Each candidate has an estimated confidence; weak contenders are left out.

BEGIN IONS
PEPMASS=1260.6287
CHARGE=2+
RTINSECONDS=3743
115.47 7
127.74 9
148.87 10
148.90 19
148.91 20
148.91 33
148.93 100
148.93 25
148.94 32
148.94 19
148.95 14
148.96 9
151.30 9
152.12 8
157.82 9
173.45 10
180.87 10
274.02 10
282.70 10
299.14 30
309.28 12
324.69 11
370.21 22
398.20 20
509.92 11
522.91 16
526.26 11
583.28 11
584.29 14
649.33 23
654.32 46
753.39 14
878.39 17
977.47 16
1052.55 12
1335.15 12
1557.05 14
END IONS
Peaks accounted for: 649.33 = y(6) | 878.39 = y(8) +DN | 977.47 = y(9) +V | 299.14 = b(3) +(+26)-SAN | 398.20 = b(4) +V | 526.26 = b(5) +Q | 583.28 = b(6) +G | 654.32 = b(7) +A | 753.39 = b(8) +V | 1052.55 = b(10) +LW | 370.21 = a(4)
Sequence: (+26)-SANVQGAVLWYAASVVDNPGNYAK 40%; alternatively none of these 60%
Observed mass: 2519.243 Da

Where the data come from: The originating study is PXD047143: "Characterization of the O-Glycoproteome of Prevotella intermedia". Biological source: Prevotella intermedia ATCC 25611 = DSM 20706. Proteins were digested with trypsin. MS/MS acquired on Orbitrap Fusion Lumos.